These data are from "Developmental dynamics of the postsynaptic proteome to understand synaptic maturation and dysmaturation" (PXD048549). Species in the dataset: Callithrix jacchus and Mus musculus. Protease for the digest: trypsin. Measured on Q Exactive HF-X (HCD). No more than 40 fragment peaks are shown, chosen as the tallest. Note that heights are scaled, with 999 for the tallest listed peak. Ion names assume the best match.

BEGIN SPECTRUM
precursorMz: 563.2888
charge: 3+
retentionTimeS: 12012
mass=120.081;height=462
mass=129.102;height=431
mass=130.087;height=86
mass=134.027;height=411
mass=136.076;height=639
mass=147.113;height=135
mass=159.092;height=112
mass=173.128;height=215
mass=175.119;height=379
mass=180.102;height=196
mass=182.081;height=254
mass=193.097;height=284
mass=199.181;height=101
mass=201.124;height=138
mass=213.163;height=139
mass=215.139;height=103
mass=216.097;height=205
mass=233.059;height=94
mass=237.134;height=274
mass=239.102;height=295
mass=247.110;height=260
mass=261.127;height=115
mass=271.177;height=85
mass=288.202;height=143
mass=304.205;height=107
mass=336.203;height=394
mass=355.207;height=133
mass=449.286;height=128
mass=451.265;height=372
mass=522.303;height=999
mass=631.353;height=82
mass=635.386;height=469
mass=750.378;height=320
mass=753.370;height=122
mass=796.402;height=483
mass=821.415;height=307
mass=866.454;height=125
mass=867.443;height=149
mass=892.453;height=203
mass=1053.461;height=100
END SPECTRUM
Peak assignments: 136.076 imm. Y; 175.119 y1; 233.059 internal-AC[Carboxymethyl]; 237.134 b2; 271.177 y2-NH3; 288.202 y2; 336.203 b3; 449.286 b4; 451.265 y3; 522.303 y4; 635.386 y5; 750.378 b7; 796.402 y6; 821.415 b8; 867.443 y7; 892.453 b9; 1053.461 b10
Best match: VHVIGEDAAC[Carboxymethyl]IAYIR [near certain]
Mods: carboxymethylation on C10
Formula: C74H118N20O23S
Calculated monoisotopic mass: 1686.8399 Da
Error: +2.7 ppm
Intensity explained: 55%
Bond coverage: 11 of 14
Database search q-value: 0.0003
Measured neutral mass: 1686.845 Da
Residues whose order the peaks leave open: V1-H2, G5-D7